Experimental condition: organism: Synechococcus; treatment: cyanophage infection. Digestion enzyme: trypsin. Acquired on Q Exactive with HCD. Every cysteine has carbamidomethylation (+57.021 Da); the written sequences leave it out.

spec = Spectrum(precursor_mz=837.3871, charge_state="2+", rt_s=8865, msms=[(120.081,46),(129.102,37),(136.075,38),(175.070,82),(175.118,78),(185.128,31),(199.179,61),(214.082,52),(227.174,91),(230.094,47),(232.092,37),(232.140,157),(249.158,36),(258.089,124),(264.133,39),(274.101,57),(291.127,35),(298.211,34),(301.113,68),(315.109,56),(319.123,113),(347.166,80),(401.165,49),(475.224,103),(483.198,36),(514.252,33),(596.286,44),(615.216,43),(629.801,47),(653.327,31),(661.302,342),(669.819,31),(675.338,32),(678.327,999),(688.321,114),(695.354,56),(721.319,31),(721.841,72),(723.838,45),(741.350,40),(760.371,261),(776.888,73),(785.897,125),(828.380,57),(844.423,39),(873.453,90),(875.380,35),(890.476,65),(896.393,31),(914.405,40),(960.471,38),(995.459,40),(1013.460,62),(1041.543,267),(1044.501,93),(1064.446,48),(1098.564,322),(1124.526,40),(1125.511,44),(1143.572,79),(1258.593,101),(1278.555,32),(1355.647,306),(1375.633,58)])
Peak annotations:
175.118	y1 +R
232.140	y2 +G
347.166	y3 +D
475.224	y4 +Q
661.302	y5 +W
760.371	y6 +V
873.453	y7 +L
1041.543	y9 +PA
1098.564	y10 +G
1258.593	y11 +C
629.801	y11²⁺
1355.647	y12 +P
678.327	y12²⁺
721.841	y13²⁺ +S
175.070	b2 +SS
232.092	b3 +G
319.123	b4 +S
914.405	b10
1013.460	b11 +V
669.819	y12-NH3²⁺
741.350	y14-H2O²⁺
214.082	b3-H2O
301.113	b4-H2O
615.216	b7-H2O
896.393	b10-H2O
995.459	b11-H2O
291.127	a4
828.380	precursor-H2O²⁺
185.128	int AL
230.094	int PC-CO
258.089	int PC
315.109	int PCG
483.198	int PCGPA
596.286	int PCGPAL
Candidate: SSGSPCGPALVWQDGR (very strong, 99%)
Modified residues: only the fixed ones
Calculated mass: 1672.7628 Da
Neutral mass: 1672.760 Da
Stretches of unproven order: P8-A9